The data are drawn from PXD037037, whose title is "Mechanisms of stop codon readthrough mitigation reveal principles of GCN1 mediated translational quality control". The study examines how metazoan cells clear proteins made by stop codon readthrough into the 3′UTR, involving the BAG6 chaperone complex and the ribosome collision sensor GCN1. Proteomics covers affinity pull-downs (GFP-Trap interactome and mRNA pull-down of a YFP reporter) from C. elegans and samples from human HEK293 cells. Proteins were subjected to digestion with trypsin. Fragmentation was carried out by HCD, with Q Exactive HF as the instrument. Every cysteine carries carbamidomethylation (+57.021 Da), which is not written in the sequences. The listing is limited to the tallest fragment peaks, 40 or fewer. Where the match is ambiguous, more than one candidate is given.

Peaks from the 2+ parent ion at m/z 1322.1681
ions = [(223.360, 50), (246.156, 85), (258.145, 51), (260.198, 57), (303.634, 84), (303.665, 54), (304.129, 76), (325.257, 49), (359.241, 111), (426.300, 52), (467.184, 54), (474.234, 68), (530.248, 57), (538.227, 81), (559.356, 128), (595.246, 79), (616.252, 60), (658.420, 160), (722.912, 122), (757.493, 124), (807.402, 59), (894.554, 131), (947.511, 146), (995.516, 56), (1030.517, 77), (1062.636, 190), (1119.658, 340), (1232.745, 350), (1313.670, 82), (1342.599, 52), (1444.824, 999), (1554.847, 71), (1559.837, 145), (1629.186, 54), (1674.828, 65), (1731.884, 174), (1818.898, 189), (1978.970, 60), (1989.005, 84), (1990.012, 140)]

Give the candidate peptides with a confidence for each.
VSFSYAGLSGDDPDLGPAHVVTVIAR
P(correct): 0.99

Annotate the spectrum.
1444.824 = y14; 1232.745 = y12; 1119.658 = y11; 1062.636 = y10; 1818.898 = y18; 1731.884 = y17; 658.420 = y6; 1559.837 = y15; 1990.012 = y20 isotope; 894.554 = y8; 559.356 = y5; 757.493 = y7; 722.912 = y14^2+; 359.241 = y3; 246.156 = y2; 1989.005 = y20; 1313.670 = precursor-NH3^2+; 807.402 = b8-H2O; 258.145 = int. GLS